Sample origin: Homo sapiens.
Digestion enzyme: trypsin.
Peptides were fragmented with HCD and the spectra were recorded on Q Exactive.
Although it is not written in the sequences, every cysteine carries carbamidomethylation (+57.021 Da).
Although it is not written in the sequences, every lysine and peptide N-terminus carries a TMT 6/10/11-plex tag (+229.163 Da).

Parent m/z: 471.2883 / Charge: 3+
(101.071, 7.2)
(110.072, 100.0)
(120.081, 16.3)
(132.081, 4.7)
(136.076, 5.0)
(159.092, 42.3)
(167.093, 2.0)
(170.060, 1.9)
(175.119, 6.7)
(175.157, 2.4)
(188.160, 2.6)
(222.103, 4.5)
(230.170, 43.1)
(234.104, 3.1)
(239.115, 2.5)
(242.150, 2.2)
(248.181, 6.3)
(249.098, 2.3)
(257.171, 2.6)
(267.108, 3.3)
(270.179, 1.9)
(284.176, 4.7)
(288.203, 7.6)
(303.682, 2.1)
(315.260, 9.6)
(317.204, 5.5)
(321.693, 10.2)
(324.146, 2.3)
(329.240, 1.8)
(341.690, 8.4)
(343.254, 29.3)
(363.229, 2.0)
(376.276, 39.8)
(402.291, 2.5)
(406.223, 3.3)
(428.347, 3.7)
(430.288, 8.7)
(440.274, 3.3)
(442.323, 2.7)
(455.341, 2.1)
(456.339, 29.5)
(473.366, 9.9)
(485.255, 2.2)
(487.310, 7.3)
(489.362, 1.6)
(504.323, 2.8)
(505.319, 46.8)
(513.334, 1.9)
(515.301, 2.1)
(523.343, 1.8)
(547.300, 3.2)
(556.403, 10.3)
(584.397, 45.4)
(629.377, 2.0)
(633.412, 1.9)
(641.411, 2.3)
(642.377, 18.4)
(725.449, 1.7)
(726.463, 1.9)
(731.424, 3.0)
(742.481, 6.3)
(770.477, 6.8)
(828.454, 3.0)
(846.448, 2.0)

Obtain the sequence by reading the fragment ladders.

The precursor appears at m/z 471.2883 with charge 3+; its neutral mass is 1410.843 Da.

Starting from water plus a proton (19.018), the y series reads from the C-terminus:
y1 376.276: +357.258 = K(+229.16)
y2 505.319: +129.043 = E
y3 642.377: +137.058 = H
y4 828.454: +186.077 = W
The gap from the last y ion to the whole peptide (MH+) is 583.40, which corresponds to a gap of unknown composition

b series, N-terminal end first, starting from the mass of a proton (1.007):
b1 343.254: +342.247 = L/I with the terminal +229.16
b2 456.339: +113.085 = L/I
b3 584.397: +128.058 = Q
b4 770.477: +186.080 = W
The gap from the last b ion to the whole peptide (MH+, less water) is 623.36, which corresponds to a gap of unknown composition

Spectrum assigned to LLQWHEK (calc. 1410.839 Da). Telling L from I takes more than these masses.

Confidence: 99%
Identified fragments:
376.276 y1+
505.319 y2+
642.377 y3+
321.693 y3++
828.454 y4+
343.254 b1+
456.339 b2+
584.397 b3+
770.477 b4+
487.310 y2-H2O+
406.223 y4-NH3++
315.260 a1+
428.347 a2+
556.403 a3+
742.481 a4+
239.115 internal-HE-CO
242.150 internal-LQ
249.098 internal-HE-H2O
267.108 internal-HE
324.146 internal-WH
101.071 Imm-Q
110.072 Imm-H
159.092 Imm-W
230.170 whole tag